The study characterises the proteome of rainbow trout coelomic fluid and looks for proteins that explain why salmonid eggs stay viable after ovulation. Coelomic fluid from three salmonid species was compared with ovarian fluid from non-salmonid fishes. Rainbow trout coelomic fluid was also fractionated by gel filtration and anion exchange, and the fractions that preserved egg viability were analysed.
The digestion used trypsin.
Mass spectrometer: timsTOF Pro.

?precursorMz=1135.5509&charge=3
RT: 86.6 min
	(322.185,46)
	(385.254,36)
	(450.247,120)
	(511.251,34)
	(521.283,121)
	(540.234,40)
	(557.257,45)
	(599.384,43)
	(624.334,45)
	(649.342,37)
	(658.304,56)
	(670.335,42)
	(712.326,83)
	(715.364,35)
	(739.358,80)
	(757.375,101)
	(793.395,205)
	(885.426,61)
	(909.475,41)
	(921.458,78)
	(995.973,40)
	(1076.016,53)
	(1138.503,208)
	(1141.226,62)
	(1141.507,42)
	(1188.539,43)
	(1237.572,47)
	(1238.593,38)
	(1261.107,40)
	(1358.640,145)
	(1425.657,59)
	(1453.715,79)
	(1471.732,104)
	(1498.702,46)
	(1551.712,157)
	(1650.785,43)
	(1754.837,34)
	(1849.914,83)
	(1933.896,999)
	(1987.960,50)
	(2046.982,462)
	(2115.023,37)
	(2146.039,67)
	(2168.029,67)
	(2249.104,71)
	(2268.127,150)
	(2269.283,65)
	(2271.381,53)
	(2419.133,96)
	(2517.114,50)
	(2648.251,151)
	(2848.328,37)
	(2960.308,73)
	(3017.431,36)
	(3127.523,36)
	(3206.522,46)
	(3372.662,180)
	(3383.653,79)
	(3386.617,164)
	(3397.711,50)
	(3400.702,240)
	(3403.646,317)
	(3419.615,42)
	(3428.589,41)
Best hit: DVLDNTVQTSDAVLPEGVQWVGC(cam)QGSQAQFR
Reliability: confident
Not ruled out: n/a
Mods: carbamidomethylation on C23 | Elemental formula: C145H226N42O51S | Error: +6.0 ppm | Intensity explained: 62% | Cleavages seen: 20 of 30 | Measured neutral mass: 3403.631 Da
Ion assignments: y17 = 1933.896 | y18 = 2046.982 | y10 = 1138.503 | y7 = 793.395 | y13 = 1551.712 | y24 = 2648.251 | b13 = 1358.640 | y4 = 521.283 | y3 = 450.247 | b14 = 1471.732 | b7 = 757.375 | y22 = 2419.133 | y12^2 = 712.326 | b7-H2O = 739.358 | b14-H2O = 1453.715 | y8 = 921.458 | b21-H2O = 2249.104 | y19 = 2146.039 | b20 = 2168.029 | b8 = 885.426 | b6 = 658.304 | y11 = 1237.572 | y2 = 322.185 | b5 = 557.257 | b11 = 1188.539 | y14 = 1650.785 | b5-NH3 = 540.234 | y26 = 2848.328 | y5 = 649.342 | int PEGVQ = 511.251 | b17 = 1754.837